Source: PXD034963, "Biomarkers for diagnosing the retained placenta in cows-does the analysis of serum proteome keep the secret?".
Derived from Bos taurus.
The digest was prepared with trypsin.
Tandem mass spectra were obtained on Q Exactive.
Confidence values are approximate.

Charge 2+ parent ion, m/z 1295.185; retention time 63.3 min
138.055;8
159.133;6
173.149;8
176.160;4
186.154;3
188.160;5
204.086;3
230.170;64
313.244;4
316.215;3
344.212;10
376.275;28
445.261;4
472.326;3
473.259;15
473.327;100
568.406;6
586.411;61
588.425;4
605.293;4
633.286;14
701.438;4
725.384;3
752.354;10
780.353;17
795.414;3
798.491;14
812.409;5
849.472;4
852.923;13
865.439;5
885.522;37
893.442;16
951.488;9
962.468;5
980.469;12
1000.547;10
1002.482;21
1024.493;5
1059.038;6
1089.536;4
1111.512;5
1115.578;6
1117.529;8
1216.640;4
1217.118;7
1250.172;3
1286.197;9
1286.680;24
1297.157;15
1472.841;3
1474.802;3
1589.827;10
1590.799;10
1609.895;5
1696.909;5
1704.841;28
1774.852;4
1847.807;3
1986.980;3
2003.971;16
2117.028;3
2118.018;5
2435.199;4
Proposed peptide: [+229.1629]-NEC[+57.0215]FLSHK[+229.1629]DDSPDLPK[+229.1629]
Certainty: 0.99
Molecular formula: C105[13C]12H184N25[15N]3O35S
Explained intensity: 79%
Bonds covered: 15 of 15
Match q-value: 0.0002
Protein match: Albumin (ALB, P02769)
Species: Bos taurus
Neutral mass: 2588.355 Da
Assignments: 376.28 is y1+ | 473.33 is y2+ | 586.41 is y3+ | 701.44 is y4+ | 798.49 is y5+ | 885.52 is y6+ | 1000.55 is y7+ | 1115.58 is y8+ | 1472.84 is y9+ | 1609.90 is y10+ | 1696.91 is y11+ | 344.21 is b1+ | 473.26 is b2+ | 633.29 is b3+ | 780.35 is b4+ | 893.44 is b5+ | 980.47 is b6+ | 1117.53 is b7+ | 1474.80 is b8+ | 1589.83 is b9+ | 795.41 is b9++ | 1704.84 is b10+ | 852.92 is b10++ | 2003.97 is b13+ | 1002.48 is b13++ | 2117.03 is b14+ | 568.41 is y3-H2O+ | 962.47 is b6-H2O+ | 1774.85 is b11-NH3+ | 316.22 is a1+ | 445.26 is a2+ | 605.29 is a3+ | 865.44 is a5+ | 1089.54 is a7+ | 1286.68 is p-NH3++ | 230.17 is intact tag | 2118.02 is b14+ M+1